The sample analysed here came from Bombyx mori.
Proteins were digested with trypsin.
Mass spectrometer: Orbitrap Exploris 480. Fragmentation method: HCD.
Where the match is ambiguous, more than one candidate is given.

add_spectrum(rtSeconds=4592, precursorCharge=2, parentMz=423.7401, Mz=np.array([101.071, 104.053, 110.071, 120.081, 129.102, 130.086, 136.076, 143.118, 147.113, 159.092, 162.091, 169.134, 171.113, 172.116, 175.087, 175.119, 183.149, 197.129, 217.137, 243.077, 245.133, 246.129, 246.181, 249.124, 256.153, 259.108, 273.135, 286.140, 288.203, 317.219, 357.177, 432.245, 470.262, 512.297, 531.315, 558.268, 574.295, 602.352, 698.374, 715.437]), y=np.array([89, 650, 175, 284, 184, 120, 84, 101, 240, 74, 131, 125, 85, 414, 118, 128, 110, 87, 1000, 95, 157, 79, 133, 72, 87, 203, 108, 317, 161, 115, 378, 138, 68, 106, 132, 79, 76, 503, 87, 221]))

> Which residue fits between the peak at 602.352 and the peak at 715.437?
The peaks are 113.085 apart, matching leucine or isoleucine (L/I) with residue mass 113.084.

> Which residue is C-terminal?
Residue: lysine (K).

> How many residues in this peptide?
Its length is 8 residues.

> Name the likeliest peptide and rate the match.
MLAVDAVK
Estimated probability: 99%

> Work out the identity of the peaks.
immonium M 104.053
y1-H2O 129.102
y1-NH3 130.086
int. AV-CO 143.118
y1 147.113
int. AV 171.113
a2 217.137
b2 245.133
y2 246.181
int. AVD 286.140
y3 317.219
int. AVDA 357.177
y4 432.245
y5 531.315
y6 602.352
y7 715.437